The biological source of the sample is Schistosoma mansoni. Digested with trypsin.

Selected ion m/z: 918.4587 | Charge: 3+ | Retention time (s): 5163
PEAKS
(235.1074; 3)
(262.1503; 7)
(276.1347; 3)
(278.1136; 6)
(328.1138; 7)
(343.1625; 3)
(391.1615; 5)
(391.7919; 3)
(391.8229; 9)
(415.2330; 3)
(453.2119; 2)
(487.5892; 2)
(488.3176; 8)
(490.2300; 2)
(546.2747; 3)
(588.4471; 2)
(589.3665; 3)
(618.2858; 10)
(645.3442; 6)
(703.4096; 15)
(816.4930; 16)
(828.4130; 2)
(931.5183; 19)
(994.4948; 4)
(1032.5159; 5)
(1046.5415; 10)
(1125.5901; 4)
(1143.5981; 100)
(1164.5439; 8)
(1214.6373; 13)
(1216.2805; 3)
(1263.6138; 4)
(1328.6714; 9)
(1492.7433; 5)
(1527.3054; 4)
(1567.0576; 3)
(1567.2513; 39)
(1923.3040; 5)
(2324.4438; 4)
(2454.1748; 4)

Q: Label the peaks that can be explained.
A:
262.15  y2
488.32  y4
589.37  y5
703.41  y6
816.49  y7
931.52  y8
1046.54  y9
1143.60  y10
1214.64  y11
1328.67  y12
1263.61  y22^2
343.16  b4
490.23  b5
618.29  b6
828.41  b8
1032.52  b10
1125.59  y10-H2O
276.13  internal FQ
278.11  internal YN
328.11  internal PDD
391.16  internal DFQ
415.23  internal PIGF
546.27  internal PIGFM
645.34  internal PIGFMV

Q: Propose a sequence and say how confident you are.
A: VGADFQPIGFMVYNAPDDLNTLLSR - 0.99

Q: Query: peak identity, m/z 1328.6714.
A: m/z 1328.6714 is identified as y12, representing the last 12 residues (NAPDDLNTLLSR), charge 1+.